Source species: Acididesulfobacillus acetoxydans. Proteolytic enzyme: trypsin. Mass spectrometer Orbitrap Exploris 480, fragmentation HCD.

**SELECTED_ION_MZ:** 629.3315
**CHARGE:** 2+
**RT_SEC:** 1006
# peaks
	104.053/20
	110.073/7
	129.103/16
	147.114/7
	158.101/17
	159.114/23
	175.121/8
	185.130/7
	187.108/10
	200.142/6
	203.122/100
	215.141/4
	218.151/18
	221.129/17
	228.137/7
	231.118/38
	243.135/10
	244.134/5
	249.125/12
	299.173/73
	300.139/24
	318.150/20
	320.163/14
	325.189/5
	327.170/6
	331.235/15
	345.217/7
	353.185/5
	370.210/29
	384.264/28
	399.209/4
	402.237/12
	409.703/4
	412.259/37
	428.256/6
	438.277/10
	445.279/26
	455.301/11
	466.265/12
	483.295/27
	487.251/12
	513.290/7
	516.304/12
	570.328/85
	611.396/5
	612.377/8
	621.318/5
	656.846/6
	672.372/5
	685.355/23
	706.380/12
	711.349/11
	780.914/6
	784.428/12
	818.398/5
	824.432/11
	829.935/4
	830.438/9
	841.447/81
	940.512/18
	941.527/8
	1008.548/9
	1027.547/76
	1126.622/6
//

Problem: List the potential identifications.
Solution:
  MVSVGVDPAGPTK, near certain, 99%

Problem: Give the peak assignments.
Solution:
m/z 203.122: a2
m/z 570.328: y6
m/z 841.447: y9
m/z 1027.547: y11
m/z 231.118: b2
m/z 300.139: b3-H2O
m/z 159.114: VS-CO internal
m/z 685.355: y7
m/z 318.150: b3
m/z 104.053: imm M
m/z 940.512: y10
m/z 129.103: y1-H2O
m/z 784.428: y8
m/z 402.237: y4
m/z 187.108: VS internal
m/z 345.217: y3
m/z 147.114: y1
m/z 1126.622: y12
m/z 327.170: AGPT internal
m/z 399.209: b4-H2O